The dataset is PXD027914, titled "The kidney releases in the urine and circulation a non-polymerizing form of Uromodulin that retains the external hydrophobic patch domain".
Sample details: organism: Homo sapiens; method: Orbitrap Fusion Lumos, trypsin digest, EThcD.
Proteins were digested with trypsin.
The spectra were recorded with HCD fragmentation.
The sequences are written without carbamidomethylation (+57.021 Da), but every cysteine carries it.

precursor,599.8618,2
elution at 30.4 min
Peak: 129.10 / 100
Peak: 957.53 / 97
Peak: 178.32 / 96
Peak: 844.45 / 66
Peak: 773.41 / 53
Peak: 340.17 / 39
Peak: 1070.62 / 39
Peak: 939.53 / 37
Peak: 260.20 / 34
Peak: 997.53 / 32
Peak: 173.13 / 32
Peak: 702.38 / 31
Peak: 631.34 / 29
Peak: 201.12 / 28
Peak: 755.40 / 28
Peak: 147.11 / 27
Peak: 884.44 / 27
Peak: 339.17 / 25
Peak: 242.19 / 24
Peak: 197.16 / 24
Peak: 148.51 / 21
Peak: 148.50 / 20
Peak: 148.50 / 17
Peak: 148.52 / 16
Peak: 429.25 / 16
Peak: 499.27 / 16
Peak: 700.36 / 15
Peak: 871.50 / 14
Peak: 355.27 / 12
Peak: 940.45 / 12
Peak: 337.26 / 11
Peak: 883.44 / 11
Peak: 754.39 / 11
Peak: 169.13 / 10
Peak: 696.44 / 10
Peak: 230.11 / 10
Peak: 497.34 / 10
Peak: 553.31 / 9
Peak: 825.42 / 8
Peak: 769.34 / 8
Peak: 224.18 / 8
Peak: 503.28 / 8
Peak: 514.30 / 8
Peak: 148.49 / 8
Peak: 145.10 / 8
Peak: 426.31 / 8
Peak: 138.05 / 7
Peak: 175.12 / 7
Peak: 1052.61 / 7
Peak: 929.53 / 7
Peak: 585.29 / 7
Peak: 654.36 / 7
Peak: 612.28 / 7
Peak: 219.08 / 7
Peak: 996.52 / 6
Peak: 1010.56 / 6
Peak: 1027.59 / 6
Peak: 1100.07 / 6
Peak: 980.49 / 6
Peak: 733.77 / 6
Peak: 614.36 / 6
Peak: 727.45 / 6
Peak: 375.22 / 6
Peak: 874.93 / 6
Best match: KLLAAAGAQDLK (confident, 99%)
Formula: C53H95N15O16 | Theoretical neutral mass: 1197.7081 Da | Matched intensity: 50% | Cleavages seen: 10 of 11 | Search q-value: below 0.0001
Annotation: y(1)-H2O (129.10), y(10) (957.53), y(9) (844.45), y(8) (773.41), y(11) (1070.62), b(10) (939.53), y(2) (260.20), y(7) (702.38), y(6) (631.34), y(8)-H2O (755.40), y(1) (147.11), b(2) (242.19), b(3) (355.27), b(3)-H2O (337.26), b(8) (696.44), b(5) (497.34), b(2)-H2O (224.18), y(4) (503.28), b(4) (426.31), b(11) (1052.61), y(3) (375.22)